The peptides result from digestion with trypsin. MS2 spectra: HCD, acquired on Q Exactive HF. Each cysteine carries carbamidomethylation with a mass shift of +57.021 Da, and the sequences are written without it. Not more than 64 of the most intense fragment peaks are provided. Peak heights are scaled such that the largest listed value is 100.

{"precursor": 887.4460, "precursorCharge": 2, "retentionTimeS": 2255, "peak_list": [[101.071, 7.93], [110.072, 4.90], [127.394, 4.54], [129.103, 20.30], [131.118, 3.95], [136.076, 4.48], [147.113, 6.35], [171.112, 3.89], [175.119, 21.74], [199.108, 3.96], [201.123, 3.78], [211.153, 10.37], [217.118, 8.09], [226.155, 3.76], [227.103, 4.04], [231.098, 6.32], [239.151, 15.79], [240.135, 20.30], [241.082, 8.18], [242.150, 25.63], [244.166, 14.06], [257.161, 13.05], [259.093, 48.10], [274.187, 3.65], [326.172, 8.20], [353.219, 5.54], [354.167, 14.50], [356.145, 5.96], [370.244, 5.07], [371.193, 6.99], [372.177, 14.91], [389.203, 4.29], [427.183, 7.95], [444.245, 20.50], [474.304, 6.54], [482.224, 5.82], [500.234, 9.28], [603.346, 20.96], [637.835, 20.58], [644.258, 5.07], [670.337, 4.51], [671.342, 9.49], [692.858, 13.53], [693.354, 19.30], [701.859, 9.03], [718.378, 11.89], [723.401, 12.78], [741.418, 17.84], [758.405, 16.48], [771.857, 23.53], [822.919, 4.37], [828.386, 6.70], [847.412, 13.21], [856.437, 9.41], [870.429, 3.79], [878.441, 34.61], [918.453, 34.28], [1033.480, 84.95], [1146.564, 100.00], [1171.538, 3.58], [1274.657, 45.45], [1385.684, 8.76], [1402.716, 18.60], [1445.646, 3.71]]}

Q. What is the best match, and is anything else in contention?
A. EEIQKLDAEDESLVR
Estimated confidence: very strong, 99%

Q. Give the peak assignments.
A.
101.071	Q immonium
175.119	y_1
201.123	internal SL
231.098	a_2
241.082	b_2-H2O
242.150	internal IQ
257.161	y_2-NH3
259.093	b_2
274.187	y_2
354.167	b_3-H2O
370.244	y_3-NH3
371.193	internal EIQ
372.177	b_3
474.304	y_4
482.224	b_4-H2O
500.234	b_4
603.346	y_5
637.835	y_11++
692.858	y_12-H2O++
693.354	y_12-NH3++
701.859	y_12++
718.378	y_6
723.401	b_6-H2O
741.418	b_6
758.405	y_13++
822.919	y_14++
847.412	y_7
856.437	b_7
878.441	precursor-H2O++
918.453	y_8
1033.480	y_9
1146.564	y_10
1171.538	b_10
1274.657	y_11
1385.684	y_12-NH3
1402.716	y_12

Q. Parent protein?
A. Rho GDP-dissociation inhibitor 3 (LOC116295375, A0A6P8HUR1, Actinia tenebrosa), residues 32 to 46.